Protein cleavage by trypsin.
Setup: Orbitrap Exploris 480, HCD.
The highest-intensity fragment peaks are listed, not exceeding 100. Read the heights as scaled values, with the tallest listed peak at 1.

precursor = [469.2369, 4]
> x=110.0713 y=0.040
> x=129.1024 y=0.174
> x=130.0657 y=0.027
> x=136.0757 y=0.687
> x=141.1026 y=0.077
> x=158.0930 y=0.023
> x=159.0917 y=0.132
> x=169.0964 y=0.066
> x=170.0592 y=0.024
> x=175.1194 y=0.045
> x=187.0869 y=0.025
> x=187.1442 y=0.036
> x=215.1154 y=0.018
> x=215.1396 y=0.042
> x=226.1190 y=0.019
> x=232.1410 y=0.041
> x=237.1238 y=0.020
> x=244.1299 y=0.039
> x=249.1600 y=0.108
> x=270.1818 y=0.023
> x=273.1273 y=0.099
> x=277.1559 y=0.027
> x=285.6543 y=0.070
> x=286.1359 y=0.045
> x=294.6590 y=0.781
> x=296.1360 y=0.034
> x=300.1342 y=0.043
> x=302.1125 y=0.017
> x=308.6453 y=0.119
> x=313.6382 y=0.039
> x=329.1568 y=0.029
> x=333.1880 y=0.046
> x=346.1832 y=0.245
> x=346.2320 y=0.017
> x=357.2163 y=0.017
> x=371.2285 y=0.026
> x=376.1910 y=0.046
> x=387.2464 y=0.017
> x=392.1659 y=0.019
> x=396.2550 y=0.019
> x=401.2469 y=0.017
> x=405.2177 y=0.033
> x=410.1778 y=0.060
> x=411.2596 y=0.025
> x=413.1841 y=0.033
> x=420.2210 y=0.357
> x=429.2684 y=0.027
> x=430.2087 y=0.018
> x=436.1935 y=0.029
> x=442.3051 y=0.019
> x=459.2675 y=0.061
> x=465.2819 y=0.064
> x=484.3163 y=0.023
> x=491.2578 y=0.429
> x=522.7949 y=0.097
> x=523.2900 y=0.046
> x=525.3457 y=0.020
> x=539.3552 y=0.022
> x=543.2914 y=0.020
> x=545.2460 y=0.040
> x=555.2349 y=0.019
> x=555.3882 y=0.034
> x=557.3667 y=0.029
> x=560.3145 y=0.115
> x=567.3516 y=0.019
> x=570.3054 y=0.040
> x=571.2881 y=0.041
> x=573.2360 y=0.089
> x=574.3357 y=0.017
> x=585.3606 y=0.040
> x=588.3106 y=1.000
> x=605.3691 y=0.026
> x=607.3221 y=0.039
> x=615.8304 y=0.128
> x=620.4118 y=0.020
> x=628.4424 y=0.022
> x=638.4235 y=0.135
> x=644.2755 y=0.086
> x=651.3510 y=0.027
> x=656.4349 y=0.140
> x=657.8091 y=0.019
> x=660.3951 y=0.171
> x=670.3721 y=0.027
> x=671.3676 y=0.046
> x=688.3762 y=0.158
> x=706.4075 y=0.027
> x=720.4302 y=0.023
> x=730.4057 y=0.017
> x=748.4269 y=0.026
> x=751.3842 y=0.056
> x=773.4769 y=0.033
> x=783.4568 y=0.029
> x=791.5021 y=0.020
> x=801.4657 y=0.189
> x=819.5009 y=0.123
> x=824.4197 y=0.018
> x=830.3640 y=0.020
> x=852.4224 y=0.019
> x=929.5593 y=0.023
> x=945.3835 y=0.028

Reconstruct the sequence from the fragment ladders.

A neutral mass of 1872.918 Da follows from the precursor at m/z 469.2369 with charge 4+.

The y ions, taken from the C-terminus, build up from water plus a proton (19.018):
y1 175.1194: +156.1016 = R
y2 232.1410: +57.0216 = G
y3 346.1832: +114.0422 = N
y4 459.2675: +113.0843 = L/I
y5 560.3145: +101.0470 = T
y6 688.3762: +128.0617 = Q
y7 801.4657: +113.0895 = L/I
y8 929.5593: +128.0936 = K
The gap from the last y ion to the whole peptide (MH+) is 944.37, which corresponds to an unassigned stretch

b series, read from the N-terminus, beginning at a proton (1.007):
b ion 296.1360: +295.1287 = an unassigned stretch
b ion 410.1778: +114.0418 = N
b ion 573.2360: +163.0582 = Y
b ion 644.2755: +71.0395 = A
b ion 830.3640: +186.0885 = W
b ion 945.3835: +115.0195 = D

Together the steps give [295.1287]NYAWDKLQTLNGR, with each open stretch written as its mass. L is written for L/I.

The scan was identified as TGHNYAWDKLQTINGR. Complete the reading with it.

TGH accounts for the 295.1287 gap (calc. 295.128).
Its calculated mass is 1872.923 Da, and the precursor gives 1872.918.

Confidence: fairly confident, 90%
Peak annotations: [(136.0757, "immonium Y"), (346.1832, "y3"), (801.4657, "y7"), (688.3762, "y6"), (159.0917, "immonium W"), (615.8304, "y10++"), (560.3145, "y5"), (522.7949, "y9++"), (573.2360, "b5"), (644.2755, "b6"), (465.2819, "y8++"), (459.2675, "y4"), (410.1778, "b4"), (175.1194, "y1"), (232.1410, "y2"), (110.0713, "immonium H"), (545.2460, "a5"), (607.3221, "y10-NH3++"), (313.6382, "b6-H2O++"), (296.1360, "b3"), (783.4568, "y7-H2O"), (329.1568, "y3-NH3"), (945.3835, "b8"), (651.3510, "y11++"), (670.3721, "y6-H2O"), (929.5593, "y8"), (158.0930, "y1-NH3"), (543.2914, "y5-NH3"), (830.3640, "b7"), (657.8091, "b11++"), (555.2349, "b5-H2O"), (392.1659, "b4-H2O"), (215.1154, "y2-NH3"), (430.2087, "internal-WDK"), (357.2163, "internal-DKL")]
Likely interfering peptide: VKLTLTYPASTGR, 3+, precursor 469.61. Ions: y3 333.1880, y4 420.2210, b4 442.3051, y5 491.2578, b5 555.3882, y6 588.3106, b6 656.4349, b7 819.5009, y8 852.4224